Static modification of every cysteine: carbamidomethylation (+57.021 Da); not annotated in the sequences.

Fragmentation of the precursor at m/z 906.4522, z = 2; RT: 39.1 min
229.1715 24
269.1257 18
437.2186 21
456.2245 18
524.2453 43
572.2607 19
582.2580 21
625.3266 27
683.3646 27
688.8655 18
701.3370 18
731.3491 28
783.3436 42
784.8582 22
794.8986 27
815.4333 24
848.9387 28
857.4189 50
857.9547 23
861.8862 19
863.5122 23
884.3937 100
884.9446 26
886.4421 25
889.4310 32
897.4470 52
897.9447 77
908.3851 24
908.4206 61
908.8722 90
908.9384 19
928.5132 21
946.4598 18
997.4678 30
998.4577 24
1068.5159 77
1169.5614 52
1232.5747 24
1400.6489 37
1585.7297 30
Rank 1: VKGQTETALTQMSFDR (prob. 0.90)
Modifications: none
Error: +0.8 ppm
Explained intensity: 42%
Backbone bonds with an ion: 7 of 15
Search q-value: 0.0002
Measured neutral mass: 1810.890 Da
Order taken from the database: V1-E6, Q11-M12, F14-R16
What each peak is: 884.3937 (y7+); 897.9447 (p-NH3++); 1068.5159 (y9+); 1169.5614 (y10+); 897.4470 (p-H2O++); 524.2453 (y4+); 783.3436 (y6+); 997.4678 (y8+); 625.3266 (b6-H2O+); 815.4333 (b8+); 437.2186 (y3+); 928.5132 (b9+)

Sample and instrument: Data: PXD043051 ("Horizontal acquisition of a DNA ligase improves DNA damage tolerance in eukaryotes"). The analysed material came from Adineta vaga. Sample details: material: whole animal soluble protein extract. The proteins were cleaved with trypsin. Tandem mass spectra were obtained on timsTOF Pro.